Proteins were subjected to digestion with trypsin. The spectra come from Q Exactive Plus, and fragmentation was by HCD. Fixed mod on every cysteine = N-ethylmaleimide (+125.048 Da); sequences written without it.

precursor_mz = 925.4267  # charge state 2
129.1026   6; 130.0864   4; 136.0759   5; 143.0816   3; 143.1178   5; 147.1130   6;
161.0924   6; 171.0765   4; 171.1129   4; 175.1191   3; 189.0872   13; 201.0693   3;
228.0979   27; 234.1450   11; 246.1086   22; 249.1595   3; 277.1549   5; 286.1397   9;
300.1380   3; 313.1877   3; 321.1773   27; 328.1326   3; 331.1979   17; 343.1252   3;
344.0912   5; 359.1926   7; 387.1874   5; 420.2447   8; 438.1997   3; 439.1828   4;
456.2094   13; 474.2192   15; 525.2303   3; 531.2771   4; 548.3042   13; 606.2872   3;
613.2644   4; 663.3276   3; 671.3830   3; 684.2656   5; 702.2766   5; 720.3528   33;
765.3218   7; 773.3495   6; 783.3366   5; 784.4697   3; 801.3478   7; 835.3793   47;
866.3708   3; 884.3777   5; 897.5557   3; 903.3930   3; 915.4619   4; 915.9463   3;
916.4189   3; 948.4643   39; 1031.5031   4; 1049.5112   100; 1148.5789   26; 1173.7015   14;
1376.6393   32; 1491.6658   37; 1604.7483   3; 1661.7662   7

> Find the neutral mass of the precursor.
The calculation (m/z − 1.00728) × 2 returns 1848.839 Da.

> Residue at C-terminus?
Lysine [K].

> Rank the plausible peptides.
STGLDCVTLDGDQVSSK (0.99)

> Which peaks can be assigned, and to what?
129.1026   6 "y1-H2O"; 130.0864   4 "y1-NH3"; 136.0759   5 "?"; 143.0816   3 "?"; 143.1178   5 "int(GL-CO)"; 147.1130   6 "y1";
161.0924   6 "a2"; 171.0765   4 "b2-H2O"; 171.1129   4 "int(GL)"; 175.1191   3 "?"; 189.0872   13 "b2"; 201.0693   3 "?";
228.0979   27 "b3-H2O"; 234.1450   11 "y2"; 246.1086   22 "b3"; 249.1595   3 "?"; 277.1549   5 "?"; 286.1397   9 "int(GLD)";
300.1380   3 "int(CV-CO)"; 313.1877   3 "?"; 321.1773   27 "y3"; 328.1326   3 "int(CV)"; 331.1979   17 "a4"; 343.1252   3 "?";
344.0912   5 "int(DC)"; 359.1926   7 "b4"; 387.1874   5 "int(TGLD)"; 420.2447   8 "y4"; 438.1997   3 "?"; 439.1828   4 "?";
456.2094   13 "b5-H2O"; 474.2192   15 "b5"; 525.2303   3 "?"; 531.2771   4 "y5-NH3"; 548.3042   13 "y5"; 606.2872   3 "?";
613.2644   4 "?"; 663.3276   3 "y6"; 671.3830   3 "?"; 684.2656   5 "b6-H2O"; 702.2766   5 "b6"; 720.3528   33 "y7";
765.3218   7 "?"; 773.3495   6 "a7"; 783.3366   5 "b7-H2O"; 784.4697   3 "?"; 801.3478   7 "b7"; 835.3793   47 "y8";
866.3708   3 "?"; 884.3777   5 "b8-H2O"; 897.5557   3 "?"; 903.3930   3 "?"; 915.4619   4 "?"; 915.9463   3 "?";
916.4189   3 "prec-H2O++"; 948.4643   39 "y9"; 1031.5031   4 "y10-H2O"; 1049.5112   100 "y10"; 1148.5789   26 "y11"; 1173.7015   14 "?";
1376.6393   32 "y12"; 1491.6658   37 "y13"; 1604.7483   3 "y14"; 1661.7662   7 "y15"

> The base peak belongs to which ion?
The identity of the m/z 1049.5112 peak is y10: the last 10 residues (TLDGDQVSSK), charge 1+.

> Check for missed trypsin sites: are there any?
No.

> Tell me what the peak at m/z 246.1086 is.
m/z 246.1086 = b3; the first 3 residues (STG), charge 1+.